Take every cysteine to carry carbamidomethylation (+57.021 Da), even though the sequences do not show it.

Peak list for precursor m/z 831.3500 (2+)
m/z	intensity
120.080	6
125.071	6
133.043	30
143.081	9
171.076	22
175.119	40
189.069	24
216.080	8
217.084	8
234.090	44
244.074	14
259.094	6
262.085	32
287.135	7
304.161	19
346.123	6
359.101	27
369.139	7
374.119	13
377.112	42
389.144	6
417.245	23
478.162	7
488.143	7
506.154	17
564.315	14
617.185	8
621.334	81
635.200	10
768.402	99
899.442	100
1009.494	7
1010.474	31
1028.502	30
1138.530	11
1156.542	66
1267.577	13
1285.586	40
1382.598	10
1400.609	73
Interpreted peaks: {"175.119": "y1 +R", "304.161": "y2 +E", "417.245": "y3 +I", "564.315": "y4 +F", "621.334": "y5 +G", "768.402": "y6 +F", "899.442": "y7 +M", "1156.542": "y9 +EQ", "1285.586": "y10 +E", "1400.609": "y11 +D", "262.085": "b2 +CT", "377.112": "b3 +D", "506.154": "b4 +E", "635.200": "b5 +E", "287.135": "y2-NH3", "1009.494": "y8-H2O", "1010.474": "y8-NH3", "1138.530": "y9-H2O", "1267.577": "y10-H2O", "1382.598": "y11-H2O", "244.074": "b2-H2O", "359.101": "b3-H2O", "488.143": "b4-H2O", "617.185": "b5-H2O", "133.043": "a1", "234.090": "a2", "478.162": "a4", "259.094": "int(EE)", "346.123": "int(TDE)", "374.119": "int(DEE)", "120.080": "Imm-F"}
Best match: CTDEEQMFGFIER
Estimated confidence: 99%
Modifications: only the fixed ones
Calculated monoisotopic mass: 1660.6861 Da
Bond coverage: 11 of 12
Precursor neutral mass: 1660.685 Da

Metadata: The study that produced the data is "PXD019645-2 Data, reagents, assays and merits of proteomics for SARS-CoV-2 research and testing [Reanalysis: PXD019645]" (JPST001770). Enzyme: trypsin. The instrument in this experiment was Orbitrap Fusion Lumos.